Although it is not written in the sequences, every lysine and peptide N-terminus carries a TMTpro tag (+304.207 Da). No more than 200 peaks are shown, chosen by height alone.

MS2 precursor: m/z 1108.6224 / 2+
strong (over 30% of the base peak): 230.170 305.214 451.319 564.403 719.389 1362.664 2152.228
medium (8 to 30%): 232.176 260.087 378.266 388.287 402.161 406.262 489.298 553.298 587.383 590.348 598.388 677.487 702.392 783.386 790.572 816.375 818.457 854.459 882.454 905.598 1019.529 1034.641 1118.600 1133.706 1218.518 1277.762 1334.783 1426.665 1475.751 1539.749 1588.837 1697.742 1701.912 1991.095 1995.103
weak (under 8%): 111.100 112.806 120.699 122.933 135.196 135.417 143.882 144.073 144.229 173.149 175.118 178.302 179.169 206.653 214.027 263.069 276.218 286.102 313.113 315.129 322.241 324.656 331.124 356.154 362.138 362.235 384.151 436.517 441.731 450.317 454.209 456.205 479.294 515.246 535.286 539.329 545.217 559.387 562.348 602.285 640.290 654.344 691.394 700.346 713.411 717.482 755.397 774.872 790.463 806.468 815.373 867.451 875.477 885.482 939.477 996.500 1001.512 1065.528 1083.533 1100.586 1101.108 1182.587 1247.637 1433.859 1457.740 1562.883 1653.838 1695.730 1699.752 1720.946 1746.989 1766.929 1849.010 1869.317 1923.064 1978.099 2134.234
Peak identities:
| m/z | ion |
|---|---|
| 451.319 | y1 +K |
| 564.403 | y2 +L |
| 677.487 | y3 +I |
| 790.572 | y4 +L |
| 905.598 | y5 +D |
| 1034.641 | y6 +E |
| 1133.706 | y7 +V |
| 1277.762 | y9 +GS |
| 1334.783 | y10 +G |
| 1433.859 | y11 +V |
| 1562.883 | y12 +E |
| 406.262 | b1 +T |
| 553.298 | b2 +M(+15.99) |
| 654.344 | b3 +T |
| 783.386 | b4 +E |
| 882.454 | b5 +V |
| 939.477 | b6 +G |
| 996.500 | b7 +G |
| 1083.533 | b8 +S |
| 1426.665 | b11 +VED |
| 1539.749 | b12 +L |
| 1746.989 | y14-CH4SO |
| 489.298 | b2-CH4SO |
| 535.286 | b2-H2O |
| 590.348 | b3-CH4SO |
| 719.389 | b4-CH4SO |
| 818.457 | b5-CH4SO |
| 875.477 | b6-CH4SO |
| 1019.529 | b8-CH4SO |
| 1065.528 | b8-H2O |
| 1118.600 | b9-CH4SO |
| 1247.637 | b10-CH4SO |
| 1362.664 | b11-CH4SO |
| 1475.751 | b12-CH4SO |
| 1588.837 | b13-CH4SO |
| 1701.912 | b14-CH4SO |
| 378.266 | a1 |
| 755.397 | a4 |
| 854.459 | a5 |
| 305.214 | whole tag |
Possible identities:
  TM(+15.99)TEVGGSVEDLILK (prob. 0.99)
Modifications: oxidation on M2
Elemental formula: C84[13C]14H168N18[15N]4O32S
Calculated mass: 2215.2267 Da
Mass error: +1.6 ppm
Share of listed intensity explained: 57%
Bond coverage: 14 of 14
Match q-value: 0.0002
Protein match: Cathepsin D (Ctsd, P18242)
Observed mass: 2215.230 Da
Order not shown by the fragments: none

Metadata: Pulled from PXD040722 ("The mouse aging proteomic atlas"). Species sampled: Mus musculus. Conditions of this sample: strain: C57BL/6J; genotype: wild type; mixed in run: ages 6, 15, 24 and 30 months. Protein cleavage by trypsin. MS instrument: Orbitrap Fusion Lumos.